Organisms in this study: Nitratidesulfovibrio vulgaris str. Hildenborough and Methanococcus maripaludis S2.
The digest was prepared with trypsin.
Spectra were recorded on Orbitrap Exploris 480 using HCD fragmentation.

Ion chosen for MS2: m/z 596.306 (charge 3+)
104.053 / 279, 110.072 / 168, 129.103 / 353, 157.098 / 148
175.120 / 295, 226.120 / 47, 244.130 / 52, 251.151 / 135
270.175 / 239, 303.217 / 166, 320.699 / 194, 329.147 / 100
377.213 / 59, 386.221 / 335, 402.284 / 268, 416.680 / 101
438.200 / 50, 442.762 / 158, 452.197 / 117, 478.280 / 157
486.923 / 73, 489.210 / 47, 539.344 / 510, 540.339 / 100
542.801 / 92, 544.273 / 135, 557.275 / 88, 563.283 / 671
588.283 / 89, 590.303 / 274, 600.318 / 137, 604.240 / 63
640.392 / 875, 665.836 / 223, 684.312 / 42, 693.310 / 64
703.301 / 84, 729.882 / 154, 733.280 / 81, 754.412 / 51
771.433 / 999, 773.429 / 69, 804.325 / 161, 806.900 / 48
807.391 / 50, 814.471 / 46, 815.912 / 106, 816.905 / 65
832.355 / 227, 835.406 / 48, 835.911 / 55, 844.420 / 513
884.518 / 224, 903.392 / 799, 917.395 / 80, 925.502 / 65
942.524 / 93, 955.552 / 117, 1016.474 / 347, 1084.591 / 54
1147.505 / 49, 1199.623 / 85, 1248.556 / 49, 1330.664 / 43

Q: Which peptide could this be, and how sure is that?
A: VGGDKMDEAIMTHVKR
Conf.: 99%

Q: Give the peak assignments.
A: y6 at 771.43, y5 at 640.39, b9 at 903.39, y15^3+ at 563.28, y15^2+ at 844.42, y4 at 539.34, a2 at 129.10, b10 at 1016.47, y6^2+ at 386.22, y1 at 175.12, imm(M) at 104.05, precursor-H2O^3+ at 590.30, y3 at 402.28, y4^2+ at 270.18, b8 at 832.36, y7 at 884.52, y11^2+ at 665.84, y5^2+ at 320.70, imm(H) at 110.07, y2 at 303.22, y7^2+ at 442.76, y8^2+ at 478.28, y12^2+ at 729.88, b2 at 157.10, y10^2+ at 600.32, y14^3+ at 544.27, b9^2+ at 452.20, y8 at 955.55, y14^2+ at 815.91, b8^2+ at 416.68, b4 at 329.15, y9^2+ at 542.80, b6 at 588.28, y10 at 1199.62, b13^2+ at 693.31, y6-H2O^2+ at 377.21, y15-NH3^2+ at 835.91, y9 at 1084.59, int. DK at 244.13, y6-NH3 at 754.41, y14-NH3^2+ at 807.39, b12 at 1248.56, b15^2+ at 806.90, y15-H2O^2+ at 835.41, y11 at 1330.66, b13-H2O^2+ at 684.31